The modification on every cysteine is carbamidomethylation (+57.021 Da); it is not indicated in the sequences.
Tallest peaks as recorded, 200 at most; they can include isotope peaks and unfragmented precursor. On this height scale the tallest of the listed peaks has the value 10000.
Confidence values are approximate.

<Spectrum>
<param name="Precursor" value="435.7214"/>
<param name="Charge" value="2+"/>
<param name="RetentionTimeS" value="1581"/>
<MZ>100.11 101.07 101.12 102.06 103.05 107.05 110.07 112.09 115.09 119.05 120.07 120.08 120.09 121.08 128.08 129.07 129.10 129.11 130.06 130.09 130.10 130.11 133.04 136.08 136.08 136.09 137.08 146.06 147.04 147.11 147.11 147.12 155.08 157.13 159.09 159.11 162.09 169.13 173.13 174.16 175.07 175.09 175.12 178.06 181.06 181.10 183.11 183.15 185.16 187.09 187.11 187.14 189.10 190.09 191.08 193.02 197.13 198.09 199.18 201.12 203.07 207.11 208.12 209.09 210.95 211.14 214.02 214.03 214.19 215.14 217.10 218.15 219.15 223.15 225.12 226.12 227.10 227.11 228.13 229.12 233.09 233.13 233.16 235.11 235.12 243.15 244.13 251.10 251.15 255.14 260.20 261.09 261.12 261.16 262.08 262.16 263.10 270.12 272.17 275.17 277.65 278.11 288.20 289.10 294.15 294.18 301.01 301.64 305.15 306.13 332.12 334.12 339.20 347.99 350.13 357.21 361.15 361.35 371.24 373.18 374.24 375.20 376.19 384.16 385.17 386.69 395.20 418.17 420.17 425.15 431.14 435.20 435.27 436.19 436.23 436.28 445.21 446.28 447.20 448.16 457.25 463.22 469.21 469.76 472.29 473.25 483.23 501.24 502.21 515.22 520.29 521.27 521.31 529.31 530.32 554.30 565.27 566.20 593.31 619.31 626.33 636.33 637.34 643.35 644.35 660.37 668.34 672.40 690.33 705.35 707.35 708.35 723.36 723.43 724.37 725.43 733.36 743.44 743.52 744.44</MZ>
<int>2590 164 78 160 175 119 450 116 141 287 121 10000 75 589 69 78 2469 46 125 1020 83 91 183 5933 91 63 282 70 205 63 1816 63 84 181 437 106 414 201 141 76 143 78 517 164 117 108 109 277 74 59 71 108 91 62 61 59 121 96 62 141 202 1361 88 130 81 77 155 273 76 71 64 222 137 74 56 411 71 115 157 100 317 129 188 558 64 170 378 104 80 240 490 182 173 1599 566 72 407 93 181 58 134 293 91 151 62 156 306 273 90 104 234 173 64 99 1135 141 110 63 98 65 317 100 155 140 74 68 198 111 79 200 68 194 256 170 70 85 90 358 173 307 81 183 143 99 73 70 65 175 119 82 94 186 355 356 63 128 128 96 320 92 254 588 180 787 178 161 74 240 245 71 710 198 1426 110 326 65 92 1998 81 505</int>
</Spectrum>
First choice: FSDFINK
Assignment confidence: almost certain, 99%
Modified residues: none; Calculated monoisotopic mass: 869.4283 Da; Share of listed intensity explained: 44%; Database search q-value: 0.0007; Precursor neutral mass: 869.428 Da; Stretches of unproven order: none
Assigned peaks: imm F 120.08, imm F isotope 121.08, y1-H2O 129.10, y1-NH3 130.09, y1 147.11, internal-SD-CO 175.07, internal-SD 203.07, a2 207.11, a2 isotope 208.12, b2-H2O 217.10, internal-IN 228.13, b2 235.11, y2-H2O 243.15, y2-NH3 244.13, y2 261.16, y2 isotope 262.16, internal-DF 263.10, b3-H2O 332.12, b3 350.13, y3-NH3 357.21, y3 374.24, internal-FIN 375.20, internal-DFI 376.19, internal-SDFI 463.22, y4 521.31, y5-NH3 619.31, y5 636.33, y5 isotope 637.34, y6-H2O 705.35, y6 723.36, y6 isotope 724.37

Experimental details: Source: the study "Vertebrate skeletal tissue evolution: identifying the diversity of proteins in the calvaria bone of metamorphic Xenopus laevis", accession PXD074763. Organism(s): Xenopus laevis. Conditions of this sample: material: calvaria bone (frontoparietal); time: stage NF60 (metamorphic tadpole). For digestion, trypsin was used. Fragmentation: HCD; instrument: Q Exactive HF-X.